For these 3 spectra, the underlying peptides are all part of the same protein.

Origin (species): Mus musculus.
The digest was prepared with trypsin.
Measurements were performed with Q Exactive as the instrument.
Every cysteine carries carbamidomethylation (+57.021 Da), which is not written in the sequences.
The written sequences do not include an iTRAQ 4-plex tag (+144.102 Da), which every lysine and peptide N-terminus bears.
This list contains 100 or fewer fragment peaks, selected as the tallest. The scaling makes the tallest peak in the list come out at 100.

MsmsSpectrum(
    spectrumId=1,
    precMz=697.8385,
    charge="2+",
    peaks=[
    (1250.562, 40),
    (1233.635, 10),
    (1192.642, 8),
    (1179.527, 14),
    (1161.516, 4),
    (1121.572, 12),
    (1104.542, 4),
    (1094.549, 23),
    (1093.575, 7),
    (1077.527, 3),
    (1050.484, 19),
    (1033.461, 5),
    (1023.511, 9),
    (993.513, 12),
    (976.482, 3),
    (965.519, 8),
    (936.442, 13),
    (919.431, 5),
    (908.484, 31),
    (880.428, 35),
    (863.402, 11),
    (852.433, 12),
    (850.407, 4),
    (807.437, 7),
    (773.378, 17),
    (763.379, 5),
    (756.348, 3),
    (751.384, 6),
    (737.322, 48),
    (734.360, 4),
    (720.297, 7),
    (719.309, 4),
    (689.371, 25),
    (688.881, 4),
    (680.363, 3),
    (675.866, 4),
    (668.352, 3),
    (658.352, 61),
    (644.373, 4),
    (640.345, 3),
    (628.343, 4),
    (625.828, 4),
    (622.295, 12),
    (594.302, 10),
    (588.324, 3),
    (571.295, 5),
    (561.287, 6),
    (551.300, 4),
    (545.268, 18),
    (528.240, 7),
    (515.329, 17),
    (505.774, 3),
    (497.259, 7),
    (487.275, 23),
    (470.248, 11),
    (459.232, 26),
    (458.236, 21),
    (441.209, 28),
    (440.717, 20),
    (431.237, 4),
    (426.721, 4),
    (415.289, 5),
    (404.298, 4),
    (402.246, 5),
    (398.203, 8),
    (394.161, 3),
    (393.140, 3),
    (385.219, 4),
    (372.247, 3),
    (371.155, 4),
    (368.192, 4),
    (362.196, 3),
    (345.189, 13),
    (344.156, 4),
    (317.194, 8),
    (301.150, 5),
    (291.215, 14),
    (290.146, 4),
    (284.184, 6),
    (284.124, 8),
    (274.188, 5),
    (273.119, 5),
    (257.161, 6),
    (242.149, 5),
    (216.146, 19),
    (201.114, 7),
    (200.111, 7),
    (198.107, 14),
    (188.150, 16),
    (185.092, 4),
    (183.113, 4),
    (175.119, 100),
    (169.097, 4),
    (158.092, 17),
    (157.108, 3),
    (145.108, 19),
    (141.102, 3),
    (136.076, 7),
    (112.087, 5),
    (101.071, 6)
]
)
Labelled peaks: y(1) +R = 175.119, y(2) +D = 290.146, y(4) +PA = 458.236, y(5) +S = 545.268, y(6) +I = 658.352, y(7) +D = 773.378, y(8) +Y = 936.442, y(9) +N = 1050.484, y(10) +E = 1179.527, b(1) +A = 216.146, b(2) +E = 345.189, b(3) +N = 459.232, b(4) +Y = 622.295, b(5) +D = 737.322, b(6) +I = 850.407, y(1)-H2O = 157.108, y(1)-NH3 = 158.092, y(2)-NH3 = 273.119, y(3)-NH3 = 344.156, y(4)-NH3 = 441.209, y(5)-NH3 = 528.240, y(6)-H2O = 640.345, y(7)-NH3 = 756.348, y(9)-NH3 = 1033.461, y(10)-H2O = 1161.516, b(5)-H2O = 719.309, b(5)-NH3 = 720.297, b(7)-H2O = 919.431, a(1) = 188.150, a(2) = 317.194, a(3) = 431.237, a(4) = 594.302, int PA-CO = 141.102, int PA = 169.097, int SP = 185.092, int PAD = 284.124, int SPAD = 371.155, int NYD = 393.140, imm. R-NH3 = 112.087, imm. Y = 136.076, cleaved tag = 145.108
Best hit: AENYDISPADR - 99%

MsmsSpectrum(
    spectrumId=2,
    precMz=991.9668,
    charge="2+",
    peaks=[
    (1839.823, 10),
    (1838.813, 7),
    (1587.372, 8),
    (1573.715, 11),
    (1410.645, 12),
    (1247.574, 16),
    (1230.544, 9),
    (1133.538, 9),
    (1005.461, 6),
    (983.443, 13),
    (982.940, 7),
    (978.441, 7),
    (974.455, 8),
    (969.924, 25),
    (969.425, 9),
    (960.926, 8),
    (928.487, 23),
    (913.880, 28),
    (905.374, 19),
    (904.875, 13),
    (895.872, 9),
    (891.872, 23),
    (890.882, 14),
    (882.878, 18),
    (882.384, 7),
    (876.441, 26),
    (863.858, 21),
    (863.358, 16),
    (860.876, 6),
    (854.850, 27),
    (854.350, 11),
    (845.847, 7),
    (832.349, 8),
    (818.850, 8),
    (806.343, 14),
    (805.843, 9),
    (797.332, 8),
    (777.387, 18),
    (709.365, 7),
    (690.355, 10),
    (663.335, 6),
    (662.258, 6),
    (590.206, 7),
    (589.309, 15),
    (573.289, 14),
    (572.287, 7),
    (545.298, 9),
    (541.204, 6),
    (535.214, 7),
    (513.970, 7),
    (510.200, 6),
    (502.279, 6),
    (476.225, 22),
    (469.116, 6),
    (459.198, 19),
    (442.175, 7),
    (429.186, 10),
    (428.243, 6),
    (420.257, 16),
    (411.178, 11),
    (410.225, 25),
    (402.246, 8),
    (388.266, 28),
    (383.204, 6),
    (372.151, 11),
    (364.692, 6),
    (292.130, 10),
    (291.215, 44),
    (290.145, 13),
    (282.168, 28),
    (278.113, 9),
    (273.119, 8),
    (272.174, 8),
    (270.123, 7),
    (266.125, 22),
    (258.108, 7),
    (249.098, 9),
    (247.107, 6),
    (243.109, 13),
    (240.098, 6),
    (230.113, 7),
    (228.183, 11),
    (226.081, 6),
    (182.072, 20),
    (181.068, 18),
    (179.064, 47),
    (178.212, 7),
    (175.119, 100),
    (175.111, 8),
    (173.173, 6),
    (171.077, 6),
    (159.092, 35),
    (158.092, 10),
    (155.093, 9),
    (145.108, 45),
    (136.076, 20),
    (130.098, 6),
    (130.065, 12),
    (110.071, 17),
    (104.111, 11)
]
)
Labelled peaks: y(1) +R = 175.119, y(2) +D = 290.145, y(3) +W = 476.225, y(4) +L = 589.309, y(5) +T = 690.355, y(6) +W = 876.441, y(8) +QE = 1133.538, y(9) +N = 1247.574, y(10) +Y = 1410.645, y(11) +Y = 1573.715, b(1) +H = 282.168, b(2) +Q = 410.225, b(3) +Y = 573.289, y(1)-NH3 = 158.092, y(2)-NH3 = 273.119, y(3)-NH3 = 459.198, y(4)-NH3 = 572.287, y(9)-NH3 = 1230.544, a(3) = 545.298, p-NH3²⁺ = 983.443, int NQE = 372.151, int YNQE = 535.214, imm. H = 110.071, imm. Y = 136.076, imm. W = 159.092, cleaved tag = 145.108
Best hit: HQYYNQEWTLWDR - 99%

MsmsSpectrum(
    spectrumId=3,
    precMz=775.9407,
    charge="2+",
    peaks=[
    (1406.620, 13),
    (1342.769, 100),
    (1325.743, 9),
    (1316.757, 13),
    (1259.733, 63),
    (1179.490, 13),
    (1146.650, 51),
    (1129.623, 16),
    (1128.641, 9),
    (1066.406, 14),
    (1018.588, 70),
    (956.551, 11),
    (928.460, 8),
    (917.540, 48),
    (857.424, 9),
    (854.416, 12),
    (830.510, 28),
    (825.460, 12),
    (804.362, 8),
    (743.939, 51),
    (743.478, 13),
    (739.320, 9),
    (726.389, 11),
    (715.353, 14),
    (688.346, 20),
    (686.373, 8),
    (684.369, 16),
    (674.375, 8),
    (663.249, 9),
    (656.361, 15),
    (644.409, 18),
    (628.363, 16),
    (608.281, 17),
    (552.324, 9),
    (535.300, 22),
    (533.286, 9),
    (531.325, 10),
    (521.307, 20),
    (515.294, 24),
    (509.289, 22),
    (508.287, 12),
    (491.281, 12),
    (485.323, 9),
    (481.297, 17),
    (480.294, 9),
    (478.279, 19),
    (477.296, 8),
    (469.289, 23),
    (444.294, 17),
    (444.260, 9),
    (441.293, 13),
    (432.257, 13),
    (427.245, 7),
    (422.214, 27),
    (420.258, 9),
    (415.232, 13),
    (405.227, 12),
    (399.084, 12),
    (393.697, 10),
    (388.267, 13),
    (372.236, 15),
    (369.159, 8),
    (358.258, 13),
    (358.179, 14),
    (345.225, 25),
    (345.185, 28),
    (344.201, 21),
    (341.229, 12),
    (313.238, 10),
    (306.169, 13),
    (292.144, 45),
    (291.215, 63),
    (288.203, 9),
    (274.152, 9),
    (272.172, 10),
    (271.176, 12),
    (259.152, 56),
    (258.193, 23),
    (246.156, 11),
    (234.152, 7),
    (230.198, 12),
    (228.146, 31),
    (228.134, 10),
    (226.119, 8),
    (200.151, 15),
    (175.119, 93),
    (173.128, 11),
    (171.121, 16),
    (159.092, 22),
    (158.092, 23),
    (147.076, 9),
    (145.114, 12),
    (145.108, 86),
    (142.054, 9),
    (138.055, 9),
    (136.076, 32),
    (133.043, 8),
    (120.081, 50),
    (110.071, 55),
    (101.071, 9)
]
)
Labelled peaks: y(1) +R = 175.119, y(2) +L = 288.203, y(3) +G = 345.225, y(4) +S = 432.257, y(5) +V = 531.325, y(6) +L = 644.409, y(7) +V = 743.478, y(8) +S = 830.510, y(9) +S = 917.540, y(10) +T = 1018.588, y(11) +Q = 1146.650, y(12) +L = 1259.733, b(1) +M(ox) = 292.144, b(2) +L = 405.227, b(3) +Q = 533.286, y(1)-NH3 = 158.092, y(2)-NH3 = 271.176, y(4)-NH3 = 415.232, y(11)-H2O = 1128.641, y(11)-NH3 = 1129.623, b(2)-CH4SO = 341.229, b(3)-CH4SO = 469.289, b(8)-CH4SO = 956.551, p-CH4SO²⁺ = 743.939, imm. Q = 101.071, cleaved tag = 145.108
Best hit: M(ox)LQTSSVLVSGLR - 99%

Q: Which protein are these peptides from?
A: Ubiquitin-like modifier-activating enzyme 1 (Uba1, Q02053).

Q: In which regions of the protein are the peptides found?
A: MLQTSSVLVSGLR (69-81), AENYDISPADR (870-880), HQYYNQEWTLWDR (945-957).

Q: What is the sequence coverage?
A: covered=37; length=1058 residues; coverage=3%